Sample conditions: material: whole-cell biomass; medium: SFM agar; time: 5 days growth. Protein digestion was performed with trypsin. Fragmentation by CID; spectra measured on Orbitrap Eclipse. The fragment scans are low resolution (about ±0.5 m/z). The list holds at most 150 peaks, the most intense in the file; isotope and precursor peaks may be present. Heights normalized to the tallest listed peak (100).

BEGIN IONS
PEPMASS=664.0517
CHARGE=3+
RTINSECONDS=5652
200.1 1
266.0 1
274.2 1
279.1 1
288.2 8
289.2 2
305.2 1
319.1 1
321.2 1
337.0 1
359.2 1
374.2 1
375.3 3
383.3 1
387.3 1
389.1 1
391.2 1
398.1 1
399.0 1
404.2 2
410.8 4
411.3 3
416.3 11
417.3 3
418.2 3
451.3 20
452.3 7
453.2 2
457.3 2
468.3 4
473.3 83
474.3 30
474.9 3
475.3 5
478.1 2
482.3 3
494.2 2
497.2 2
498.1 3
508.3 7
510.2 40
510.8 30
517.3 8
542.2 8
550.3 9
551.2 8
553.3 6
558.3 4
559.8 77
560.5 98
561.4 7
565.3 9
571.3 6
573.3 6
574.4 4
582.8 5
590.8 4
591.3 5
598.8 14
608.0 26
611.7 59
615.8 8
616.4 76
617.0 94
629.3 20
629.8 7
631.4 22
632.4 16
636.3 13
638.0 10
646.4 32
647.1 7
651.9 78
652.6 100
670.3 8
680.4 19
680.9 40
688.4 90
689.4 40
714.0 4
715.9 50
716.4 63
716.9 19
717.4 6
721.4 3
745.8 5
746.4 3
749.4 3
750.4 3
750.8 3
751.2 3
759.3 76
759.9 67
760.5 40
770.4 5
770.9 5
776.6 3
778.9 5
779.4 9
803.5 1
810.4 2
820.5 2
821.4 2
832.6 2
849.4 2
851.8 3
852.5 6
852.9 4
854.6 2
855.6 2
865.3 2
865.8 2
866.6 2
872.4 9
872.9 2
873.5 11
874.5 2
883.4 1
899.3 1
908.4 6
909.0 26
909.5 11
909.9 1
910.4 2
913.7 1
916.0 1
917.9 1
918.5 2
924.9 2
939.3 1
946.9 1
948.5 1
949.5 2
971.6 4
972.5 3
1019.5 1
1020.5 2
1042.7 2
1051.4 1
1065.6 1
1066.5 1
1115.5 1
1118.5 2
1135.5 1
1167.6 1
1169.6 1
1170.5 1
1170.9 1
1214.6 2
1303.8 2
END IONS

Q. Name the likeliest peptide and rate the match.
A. (tmtpro)-YPALAQAVLAGASGQLR (99%)

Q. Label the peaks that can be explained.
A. 288.2 -> y_2 +LR, 416.3 -> y_3 +Q, 473.3 -> y_4 +G, 560.5 -> y_5 +S, 631.4 -> y_6 +A, 688.4 -> y_7 +G, 759.3 -> y_8 +A, 872.4 -> y_9 +L, 971.6 -> y_10 +V, 468.3 -> b_1 +(tmtpro)-Y, 565.3 -> b_2 +P, 636.3 -> b_3 +A, 749.4 -> b_4 +L, 820.5 -> b_5 +A, 559.8 -> b_8²⁺ +QAV, 616.4 -> b_9²⁺ +L, 651.9 -> b_10²⁺ +A, 680.9 -> b_11²⁺ +G, 715.9 -> b_12²⁺ +A, 759.9 -> b_13²⁺ +S, 909.0 -> b_16²⁺ +GQL, 542.2 -> y_5-H2O, 670.3 -> y_7-H2O, 417.3 -> y_3 iso1, 474.3 -> y_4 iso1, 561.4 -> y_5 iso1, 689.4 -> y_7 iso1, 972.5 -> y_10 iso1